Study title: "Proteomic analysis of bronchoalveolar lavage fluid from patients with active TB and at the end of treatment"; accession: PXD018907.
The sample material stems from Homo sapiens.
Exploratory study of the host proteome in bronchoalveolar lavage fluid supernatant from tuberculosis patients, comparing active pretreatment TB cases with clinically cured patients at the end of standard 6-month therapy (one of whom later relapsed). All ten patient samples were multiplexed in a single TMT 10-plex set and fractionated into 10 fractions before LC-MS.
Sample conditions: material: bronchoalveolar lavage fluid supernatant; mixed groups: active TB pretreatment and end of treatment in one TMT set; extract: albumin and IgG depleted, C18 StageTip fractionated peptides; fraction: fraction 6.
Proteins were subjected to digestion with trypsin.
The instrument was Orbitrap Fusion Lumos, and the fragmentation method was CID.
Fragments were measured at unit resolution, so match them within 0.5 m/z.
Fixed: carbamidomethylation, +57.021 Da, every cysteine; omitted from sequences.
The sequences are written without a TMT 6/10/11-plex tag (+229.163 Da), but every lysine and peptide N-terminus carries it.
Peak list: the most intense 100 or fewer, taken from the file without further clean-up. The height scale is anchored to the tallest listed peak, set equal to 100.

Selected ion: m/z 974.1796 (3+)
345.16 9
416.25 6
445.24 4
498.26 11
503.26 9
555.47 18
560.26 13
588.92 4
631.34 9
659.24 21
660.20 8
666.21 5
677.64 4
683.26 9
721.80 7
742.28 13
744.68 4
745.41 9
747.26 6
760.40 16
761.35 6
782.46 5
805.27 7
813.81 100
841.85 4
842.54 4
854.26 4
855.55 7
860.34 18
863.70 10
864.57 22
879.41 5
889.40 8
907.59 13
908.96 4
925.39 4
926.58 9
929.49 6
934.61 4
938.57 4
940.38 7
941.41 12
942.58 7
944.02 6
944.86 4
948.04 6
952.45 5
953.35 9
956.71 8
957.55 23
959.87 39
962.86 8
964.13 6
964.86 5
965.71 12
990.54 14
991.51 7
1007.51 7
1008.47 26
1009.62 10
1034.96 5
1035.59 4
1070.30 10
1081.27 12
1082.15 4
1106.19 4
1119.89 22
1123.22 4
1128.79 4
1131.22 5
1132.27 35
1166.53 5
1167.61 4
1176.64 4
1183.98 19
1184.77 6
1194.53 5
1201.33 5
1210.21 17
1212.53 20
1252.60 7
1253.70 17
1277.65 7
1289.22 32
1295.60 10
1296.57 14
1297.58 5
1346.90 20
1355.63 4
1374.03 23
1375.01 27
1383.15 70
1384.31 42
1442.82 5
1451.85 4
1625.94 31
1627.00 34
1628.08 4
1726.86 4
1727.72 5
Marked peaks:
* 498.26 = y4
* 555.47 = y5
* 683.26 = y6
* 782.46 = y7
* 940.38 = y9
* 1625.94 = y14
* 813.81 = y14++
* 1726.86 = y15
* 1007.51 = y17++
* 1081.27 = y18++
* 345.16 = b1
* 416.25 = b2
* 503.26 = b3
* 560.26 = b4
* 659.24 = b5
* 760.40 = b6
* 907.59 = b7
* 1008.47 = b8
* 1194.53 = b9
* 1295.60 = b10
* 1070.30 = b17++
* 1119.89 = b18++
* 1183.98 = b19++
* 1212.53 = b20++
* 1374.03 = b23++
* 742.28 = b6-H2O
* 889.40 = b7-H2O
* 990.54 = b8-H2O
* 1176.64 = b9-H2O
* 1277.65 = b10-H2O
* 631.34 = a5
* 660.20 = b5 isotope
* 761.35 = b6 isotope
* 991.51 = b8-H2O isotope
* 1009.62 = b8 isotope
* 1627.00 = y14 isotope
Interpretation: DASGVTFTWTPSSGKSAVQGPPER [99%]
PTMs: only the fixed ones
Elemental formula: C123[13C]8H204N32[15N]2O41
Monoisotopic mass: 2919.5132 Da
Precursor error: +1.3 ppm
Cleavages seen: 16 of 23
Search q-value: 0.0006
Measured neutral mass: 2919.517 Da